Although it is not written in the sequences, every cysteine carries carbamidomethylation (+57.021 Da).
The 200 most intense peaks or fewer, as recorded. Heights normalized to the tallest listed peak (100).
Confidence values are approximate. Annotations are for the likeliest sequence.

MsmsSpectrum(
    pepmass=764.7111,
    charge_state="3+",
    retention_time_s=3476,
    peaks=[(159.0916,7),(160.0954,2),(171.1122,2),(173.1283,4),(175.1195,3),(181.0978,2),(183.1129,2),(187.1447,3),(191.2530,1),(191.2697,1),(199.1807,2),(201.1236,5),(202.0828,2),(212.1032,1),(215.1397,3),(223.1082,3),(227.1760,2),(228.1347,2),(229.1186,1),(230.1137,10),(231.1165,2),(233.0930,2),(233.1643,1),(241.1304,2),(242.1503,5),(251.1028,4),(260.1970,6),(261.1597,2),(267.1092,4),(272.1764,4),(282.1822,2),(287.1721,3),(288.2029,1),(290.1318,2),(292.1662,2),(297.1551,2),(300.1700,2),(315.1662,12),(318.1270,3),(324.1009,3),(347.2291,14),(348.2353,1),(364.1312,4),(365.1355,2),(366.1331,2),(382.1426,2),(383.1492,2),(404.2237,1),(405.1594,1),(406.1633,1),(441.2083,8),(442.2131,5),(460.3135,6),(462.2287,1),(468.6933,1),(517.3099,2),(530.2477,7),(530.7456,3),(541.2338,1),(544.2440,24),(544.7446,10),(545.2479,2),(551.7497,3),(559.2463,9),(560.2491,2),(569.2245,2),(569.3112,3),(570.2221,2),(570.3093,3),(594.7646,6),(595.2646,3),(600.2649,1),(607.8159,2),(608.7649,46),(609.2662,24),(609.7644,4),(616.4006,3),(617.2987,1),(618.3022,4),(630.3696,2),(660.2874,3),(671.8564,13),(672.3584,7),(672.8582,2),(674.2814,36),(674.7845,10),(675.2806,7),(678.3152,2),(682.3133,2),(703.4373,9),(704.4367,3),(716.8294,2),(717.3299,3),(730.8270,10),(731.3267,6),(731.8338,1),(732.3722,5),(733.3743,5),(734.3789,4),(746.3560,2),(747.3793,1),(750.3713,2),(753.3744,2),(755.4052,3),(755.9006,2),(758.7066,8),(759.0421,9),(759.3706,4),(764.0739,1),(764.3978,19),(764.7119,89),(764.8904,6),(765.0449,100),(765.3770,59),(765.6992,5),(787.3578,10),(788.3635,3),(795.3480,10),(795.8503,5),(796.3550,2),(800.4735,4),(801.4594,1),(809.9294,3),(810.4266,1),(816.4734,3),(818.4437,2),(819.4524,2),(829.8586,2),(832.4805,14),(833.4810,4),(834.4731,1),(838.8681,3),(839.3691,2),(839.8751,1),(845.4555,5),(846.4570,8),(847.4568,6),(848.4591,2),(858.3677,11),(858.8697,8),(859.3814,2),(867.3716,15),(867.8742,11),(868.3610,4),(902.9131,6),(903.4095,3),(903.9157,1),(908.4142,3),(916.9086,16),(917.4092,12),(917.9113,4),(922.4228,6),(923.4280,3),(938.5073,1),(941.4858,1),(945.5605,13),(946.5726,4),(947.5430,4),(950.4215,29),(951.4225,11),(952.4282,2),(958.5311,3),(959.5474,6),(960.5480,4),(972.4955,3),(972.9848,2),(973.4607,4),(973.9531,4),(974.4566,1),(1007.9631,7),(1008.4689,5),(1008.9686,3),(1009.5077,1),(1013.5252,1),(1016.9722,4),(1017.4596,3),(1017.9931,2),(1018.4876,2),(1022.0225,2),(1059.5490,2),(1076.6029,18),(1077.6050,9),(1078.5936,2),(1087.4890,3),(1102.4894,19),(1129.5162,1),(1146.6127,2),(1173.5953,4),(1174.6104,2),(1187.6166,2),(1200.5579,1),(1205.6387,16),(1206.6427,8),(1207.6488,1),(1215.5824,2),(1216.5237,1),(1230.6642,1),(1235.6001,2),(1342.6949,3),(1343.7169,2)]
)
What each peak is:
173.13	internal IS-CO
183.11	internal IS-H2O
201.12	internal IS
229.12	internal DL
241.13	b2-NH3
260.20	y2
267.11	internal HE
347.23	y3
348.24	y3 iso1
460.31	y4
541.23	b5-H2O
544.24	b9 2+
544.74	b9 2+ iso1
545.25	b9 2+ iso2
559.25	b5
560.25	b5 iso1
608.76	b10 2+
609.27	b10 2+ iso1
609.76	b10 2+ iso2
616.40	y6
671.86	y12 2+
672.36	y12 2+ iso1
672.86	y12 2+ iso2
674.28	b6
675.28	b6 iso1
703.44	y7
704.44	y7 iso1
730.83	b12 2+
731.33	b12 2+ iso1
731.83	b12 2+ iso2
758.71	prec-H2O 3+
759.04	prec-H2O 3+ iso1
759.37	prec-H2O 3+ iso2
764.71	prec 3+
765.04	prec 3+ iso1
765.38	prec 3+ iso2
787.36	b7
788.36	b7 iso1
795.35	b13 2+
795.85	b13 2+ iso1
796.36	b13 2+ iso2
809.93	y14 2+
810.43	y14 2+ iso1
829.86	b14-H2O 2+
832.48	y8
833.48	y8 iso1
838.87	b14 2+
839.37	b14 2+ iso1
839.88	b14 2+ iso2
858.37	b15-H2O 2+
858.87	b15-H2O 2+ iso1
867.37	b15 2+
867.87	b15 2+ iso1
916.91	b16 2+
917.41	b16 2+ iso1
917.91	b16 2+ iso2
922.42	a8
923.43	a8 iso1
945.56	y9
950.42	b8
951.42	b8 iso1
952.43	b8 iso2
973.46	b17 2+
1007.96	b18-H2O 2+
1008.47	b18-H2O 2+ iso1
1008.97	b18-H2O 2+ iso2
1016.97	b18 2+
1017.99	y18 2+
1018.49	y18 2+ iso1
1076.60	y10
1077.61	y10 iso1
1087.49	b9
1205.64	y11
1206.64	y11 iso1
1207.65	y11 iso2
1216.52	b10
1342.69	y12
Putative peptide: TREGN[Deamidated]DLYHEMIESGVISLK, 90%
Chemical formula: C98H158N26O35S
Intensity explained: 68%
From protein: ATP synthase subunit beta (PSYICH_LOCUS10510, A0A9P0GE64)
Location: 230-249

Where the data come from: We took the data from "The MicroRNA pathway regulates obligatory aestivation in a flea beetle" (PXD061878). The sample was sourced from Psylliodes chrysocephalus. Conditions of this sample: material: whole body, adult females (pool of 4). Protease: trypsin. The measurements used Q Exactive as the mass spectrometer and HCD for fragmentation.